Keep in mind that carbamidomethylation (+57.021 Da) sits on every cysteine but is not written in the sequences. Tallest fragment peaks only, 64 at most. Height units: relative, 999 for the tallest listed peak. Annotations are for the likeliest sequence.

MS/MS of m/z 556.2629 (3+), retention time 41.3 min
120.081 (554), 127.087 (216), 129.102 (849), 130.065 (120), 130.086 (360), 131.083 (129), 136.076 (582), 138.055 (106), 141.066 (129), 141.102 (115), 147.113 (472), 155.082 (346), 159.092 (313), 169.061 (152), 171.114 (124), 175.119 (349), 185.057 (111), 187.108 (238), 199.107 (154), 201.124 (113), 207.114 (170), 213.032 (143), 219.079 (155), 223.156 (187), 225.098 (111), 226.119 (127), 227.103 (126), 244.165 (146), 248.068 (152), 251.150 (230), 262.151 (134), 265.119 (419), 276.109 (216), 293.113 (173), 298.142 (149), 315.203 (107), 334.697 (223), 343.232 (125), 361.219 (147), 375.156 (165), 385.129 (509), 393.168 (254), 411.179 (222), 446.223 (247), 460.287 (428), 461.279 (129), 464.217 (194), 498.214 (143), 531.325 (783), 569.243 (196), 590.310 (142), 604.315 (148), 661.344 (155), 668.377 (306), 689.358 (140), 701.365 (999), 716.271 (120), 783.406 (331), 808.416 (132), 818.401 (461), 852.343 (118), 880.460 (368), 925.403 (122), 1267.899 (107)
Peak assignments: 175.119: y1, 248.068: b2, 262.151: y2, 334.697: y6++, 361.219: y3, 385.129: b3, 411.179: internal CHL, 460.287: y4, 498.214: b4, 531.325: y5, 569.243: b5, 668.377: y6, 701.365: y13-H2O++, 716.271: b6, 783.406: y7, 880.460: y8
Possible identities:
#1 SCHLAM[+15.9949]APN[+0.9840]HAVVSR - 90%
Precursor error: -2.8 ppm | From protein: Lactotransferrin (LTF, P02788) | Position in protein: 607-621 | Taxon: Homo sapiens | Measured neutral mass: 1665.767 Da

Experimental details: Source organism: Homo sapiens. Experimental condition: material: wound fluid; clinical group: fingertip amputation wound; treatment: silicone finger cap. The protease here was trypsin. Acquisition instrument: Q Exactive HF.